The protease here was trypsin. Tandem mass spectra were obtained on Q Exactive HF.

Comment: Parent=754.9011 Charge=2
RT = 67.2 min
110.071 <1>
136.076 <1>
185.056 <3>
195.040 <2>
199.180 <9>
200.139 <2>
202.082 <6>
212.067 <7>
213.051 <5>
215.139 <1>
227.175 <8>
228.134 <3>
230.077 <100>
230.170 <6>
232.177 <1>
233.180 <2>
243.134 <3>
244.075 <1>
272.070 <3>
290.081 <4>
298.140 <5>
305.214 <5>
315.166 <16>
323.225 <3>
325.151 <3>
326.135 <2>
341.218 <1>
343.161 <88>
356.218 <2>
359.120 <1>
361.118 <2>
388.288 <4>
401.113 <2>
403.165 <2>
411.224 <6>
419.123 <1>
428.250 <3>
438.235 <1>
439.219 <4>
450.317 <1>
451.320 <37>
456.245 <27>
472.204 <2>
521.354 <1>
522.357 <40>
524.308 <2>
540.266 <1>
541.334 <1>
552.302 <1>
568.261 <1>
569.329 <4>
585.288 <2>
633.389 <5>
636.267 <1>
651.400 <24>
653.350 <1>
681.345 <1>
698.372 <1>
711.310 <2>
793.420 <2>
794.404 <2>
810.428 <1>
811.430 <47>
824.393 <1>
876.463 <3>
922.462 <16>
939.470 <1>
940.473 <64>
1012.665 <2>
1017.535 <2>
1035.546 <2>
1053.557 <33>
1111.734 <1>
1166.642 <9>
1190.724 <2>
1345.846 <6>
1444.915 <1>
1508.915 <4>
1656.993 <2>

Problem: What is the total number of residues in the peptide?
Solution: It has 10 residues.

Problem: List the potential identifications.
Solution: DNILIEC[Carbamidomethyl]EAK[TMTpro]
How sure: near certain
Not ruled out: none found

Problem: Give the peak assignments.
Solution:
| m/z | ion |
|---|---|
| 199.180 | int(IL-CO) |
| 200.139 | int(NI-CO) |
| 202.082 | a2 |
| 212.067 | b2-H2O |
| 213.051 | b2-NH3 |
| 215.139 | int(IE-CO) |
| 227.175 | int(IL) |
| 228.134 | int(NI) |
| 230.077 | b2 |
| 243.134 | int(IE) |
| 272.070 | int(EC[Carbamidomethyl]-H2O) |
| 290.081 | int(EC[Carbamidomethyl]) |
| 305.214 | whole tag |
| 315.166 | a3 |
| 325.151 | b3-H2O |
| 326.135 | b3-NH3 |
| 341.218 | int(NIL) |
| 343.161 | b3 |
| 356.218 | int(LIE) |
| 361.118 | int(C[Carbamidomethyl]EA) |
| 401.113 | int(EC[Carbamidomethyl]E-H2O) |
| 403.165 | int(IEC[Carbamidomethyl]) |
| 419.123 | int(EC[Carbamidomethyl]E) |
| 428.250 | a4 |
| 438.235 | b4-H2O |
| 439.219 | b4-NH3 |
| 451.320 | y1 |
| 456.245 | b4 |
| 522.357 | y2 |
| 541.334 | a5 |
| 552.302 | b5-NH3 |
| 569.329 | b5 |
| 633.389 | y3-H2O |
| 651.400 | y3 |
| 681.345 | b6-NH3 |
| 698.372 | b6 |
| 793.420 | y4-H2O |
| 794.404 | y4-NH3 |
| 811.430 | y4 |
| 922.462 | y5-H2O |
| 940.473 | y5 |
| 1035.546 | y6-H2O |
| 1053.557 | y6 |
| 1166.642 | y7 |

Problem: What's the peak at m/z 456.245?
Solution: Assignment for m/z 456.245: b4, i.e. the first 4 residues (DNIL), charge 1+.

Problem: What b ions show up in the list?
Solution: b2, b3, b4, b5 and b6.